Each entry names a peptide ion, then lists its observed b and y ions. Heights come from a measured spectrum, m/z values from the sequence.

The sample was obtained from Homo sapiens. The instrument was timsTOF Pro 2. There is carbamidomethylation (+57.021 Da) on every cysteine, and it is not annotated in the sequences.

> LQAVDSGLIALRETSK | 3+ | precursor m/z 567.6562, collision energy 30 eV
313.187; 492 = b3
412.255; 394 = b4
587.843; 642 = y11++
645.357; 455 = y12++
694.891; 544 = y13++
730.409; 999 = y14++
733.420; 811 = y6
734.412; 305 = b14++
784.420; 474 = b8
794.439; 42 = y15++
804.457; 249 = y7
917.541; 558 = y8
1087.647; 408 = y10
1174.679; 225 = y11
1289.706; 422 = y12

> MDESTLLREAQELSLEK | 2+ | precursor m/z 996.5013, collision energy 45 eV
389.239; 887 = y3
476.271; 999 = y4
589.356; 439 = y5
718.398; 672 = y6
1146.546; 821 = b10
1274.604; 812 = b11
1616.885; 579 = y14

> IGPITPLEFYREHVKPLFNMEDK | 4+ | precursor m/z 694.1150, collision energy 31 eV
262.140; 611 = y2
268.166; 506 = b3
381.250; 376 = b4
482.297; 555 = b5
497.239; 721 = y8++
522.223; 444 = y4
561.287; 999 = y9++
579.350; 789 = b6
610.821; 370 = y10++
636.266; 438 = y5
679.350; 623 = y11++
708.880; 321 = b12++
783.334; 746 = y6
821.922; 579 = y13++
826.943; 500 = b14++
890.991; 487 = b15++
896.418; 432 = y7
993.471; 906 = y8
1098.051; 339 = y17++
1121.566; 191 = y9
1146.578; 796 = y18++
1197.102; 684 = y19++
1220.634; 216 = y10

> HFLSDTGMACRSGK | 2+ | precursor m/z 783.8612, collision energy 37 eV
398.219; 193 = b3
600.278; 520 = b5
678.335; 865 = y6
866.397; 453 = y8
889.387; 638 = b8
967.445; 571 = y9
1169.504; 445 = y11
1282.588; 999 = y12
1429.656; 529 = y13

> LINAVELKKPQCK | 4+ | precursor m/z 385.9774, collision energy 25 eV
307.143; 659 = y2
341.218; 265 = b3
412.255; 203 = b4
451.268; 791 = y7++
511.324; 225 = b5
515.789; 645 = y8++
532.255; 911 = y4
565.324; 376 = y9++
600.842; 999 = y10++
657.864; 411 = y11++
660.350; 195 = y5
788.445; 645 = y6
901.529; 256 = y7
1030.571; 287 = y8
1129.640; 119 = y9

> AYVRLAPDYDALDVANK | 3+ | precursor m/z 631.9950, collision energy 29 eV
235.108; 64 = b2
261.156; 137 = y2
302.184; 27 = b5++
330.190; 97 = y6++
332.193; 214 = y3
337.703; 72 = b6++
365.708; 65 = y7++
386.229; 76 = b7++
423.222; 80 = y8++
431.261; 151 = y4
443.743; 77 = b8++
490.277; 85 = b4
504.753; 107 = y9++
525.274; 167 = b9++
546.288; 519 = y5
582.788; 444 = b10++
603.361; 60 = b5
610.793; 260 = y11++
618.306; 123 = b11++
646.312; 15 = y12++
659.372; 326 = y6
674.398; 999 = b6
674.848; 80 = b12++
702.854; 70 = y13++
730.409; 357 = y7
732.362; 111 = b13++
771.451; 50 = b7
780.904; 63 = y14++
781.896; 139 = b14++
817.415; 50 = b15++
830.439; 221 = y15++
845.436; 407 = y8
886.478; 408 = b8
911.970; 41 = y16++
1008.500; 92 = y9
1049.542; 129 = b9
1123.527; 40 = y10
1164.568; 43 = b10
1220.579; 83 = y11
1235.605; 114 = b11
1463.717; 6 = b13

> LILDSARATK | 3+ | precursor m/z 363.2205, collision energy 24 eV
317.188; 330 = y6++
319.198; 129 = y3
374.701; 676 = y7++
431.243; 351 = y8++
475.299; 159 = y4
487.785; 276 = y9++
546.336; 171 = y5
633.368; 999 = y6
748.395; 856 = y7
861.479; 356 = y8